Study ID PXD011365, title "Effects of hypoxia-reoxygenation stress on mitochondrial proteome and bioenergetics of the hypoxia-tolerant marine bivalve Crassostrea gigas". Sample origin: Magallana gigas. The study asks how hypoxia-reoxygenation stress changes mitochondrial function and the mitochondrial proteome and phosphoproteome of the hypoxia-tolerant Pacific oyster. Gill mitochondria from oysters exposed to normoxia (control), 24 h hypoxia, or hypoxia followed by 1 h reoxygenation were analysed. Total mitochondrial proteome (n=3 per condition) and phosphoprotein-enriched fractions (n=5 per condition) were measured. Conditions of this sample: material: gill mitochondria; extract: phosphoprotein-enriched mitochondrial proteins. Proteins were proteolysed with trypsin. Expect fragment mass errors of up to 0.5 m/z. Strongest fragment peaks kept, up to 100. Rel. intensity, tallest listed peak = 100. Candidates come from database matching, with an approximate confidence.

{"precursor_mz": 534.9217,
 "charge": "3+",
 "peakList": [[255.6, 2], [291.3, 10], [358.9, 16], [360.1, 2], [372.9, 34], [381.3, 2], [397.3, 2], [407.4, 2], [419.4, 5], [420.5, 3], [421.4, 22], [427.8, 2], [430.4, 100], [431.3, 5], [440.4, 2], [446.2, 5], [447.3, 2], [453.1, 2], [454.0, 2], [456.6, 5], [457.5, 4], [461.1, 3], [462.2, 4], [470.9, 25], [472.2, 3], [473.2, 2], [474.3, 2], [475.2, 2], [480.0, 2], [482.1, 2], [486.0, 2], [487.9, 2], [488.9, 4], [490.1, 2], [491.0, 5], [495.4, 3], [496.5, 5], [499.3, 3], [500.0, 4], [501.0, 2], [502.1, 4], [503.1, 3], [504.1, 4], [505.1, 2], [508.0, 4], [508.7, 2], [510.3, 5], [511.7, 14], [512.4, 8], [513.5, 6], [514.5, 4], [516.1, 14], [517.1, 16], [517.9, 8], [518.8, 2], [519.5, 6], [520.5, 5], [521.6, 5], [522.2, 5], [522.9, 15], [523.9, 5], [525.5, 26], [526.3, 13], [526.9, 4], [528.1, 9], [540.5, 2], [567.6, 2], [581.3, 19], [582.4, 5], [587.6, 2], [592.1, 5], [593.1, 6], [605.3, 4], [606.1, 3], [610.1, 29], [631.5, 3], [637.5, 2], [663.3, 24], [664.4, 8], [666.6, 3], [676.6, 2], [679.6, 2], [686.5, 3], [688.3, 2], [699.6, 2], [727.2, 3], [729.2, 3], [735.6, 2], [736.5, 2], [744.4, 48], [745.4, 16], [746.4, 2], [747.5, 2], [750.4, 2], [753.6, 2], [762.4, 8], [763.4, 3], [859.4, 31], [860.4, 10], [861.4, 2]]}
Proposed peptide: SRHEAYPVEDSNAK
Est. probability: 99%
Modifications: none | Chemical formula: C67H103N21O25 | Precursor mass error: -0.1 ppm | Intensity explained: 51% | Backbone bonds with an ion: 6 of 13 | Observed mass: 1601.743 Da | Residues whose order the peaks leave open: S1-H3, E9-K14
Annotated peaks:
y6: 663.3
y7: 762.4
y8: 859.4
y8++: 430.4
y9++: 511.7
b3: 381.3
b4: 510.3
b5: 581.3
b5++: 291.3
b6: 744.4
b6++: 372.9
b8++: 470.9
b7++ or y8-H2O++: 421.4
b5 isotope: 582.4
y6 isotope: 664.4
b6 isotope: 745.4
y7 isotope: 763.4
y8 isotope: 860.4